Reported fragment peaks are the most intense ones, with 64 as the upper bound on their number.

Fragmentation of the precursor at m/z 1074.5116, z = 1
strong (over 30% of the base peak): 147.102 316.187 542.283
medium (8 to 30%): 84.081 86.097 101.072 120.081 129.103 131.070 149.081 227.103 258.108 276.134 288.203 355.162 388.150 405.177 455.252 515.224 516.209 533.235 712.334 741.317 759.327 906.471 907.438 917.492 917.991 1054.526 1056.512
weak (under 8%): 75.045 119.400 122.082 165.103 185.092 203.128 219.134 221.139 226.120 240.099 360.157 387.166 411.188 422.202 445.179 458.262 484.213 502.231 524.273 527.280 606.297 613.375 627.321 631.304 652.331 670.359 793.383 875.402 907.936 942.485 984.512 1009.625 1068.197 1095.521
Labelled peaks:
219.134 y2
316.187 y3
542.283 y5
258.108 b2
405.177 b3
533.235 b4
759.327 b6
524.273 y5-H2O
652.331 y6-H2O
515.224 b4-H2O
516.209 b4-NH3
741.317 b6-H2O
101.072 a1
185.092 int PS
226.120 int QP
227.103 int PE
276.134 int FQ
355.162 int QPE
411.188 int PEPS
502.231 int EFQP
86.097 imm. L/I
120.081 imm. F
Candidate: QEFQPEPSL - 99%
Modified residues: none
Theoretical neutral mass: 1073.5029 Da
Precursor mass error: +1.3 ppm
Matched intensity: 57%
Cleavages seen: 5 of 8
Protein match: Leucine-rich repeat and calponin homology domain-containing protein 1 (LRCH1, Q9Y2L9)
Position in protein: 378-386
Measured neutral mass: 1073.504 Da
Residues the ladder does not order: Q1-E2, P5-E6, S8-L9

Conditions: The sample is from Homo sapiens. No enzymatic digestion preceded the measurement of these peptides. The mass spectrometer used was Q Exactive, with HCD as the fragmentation method.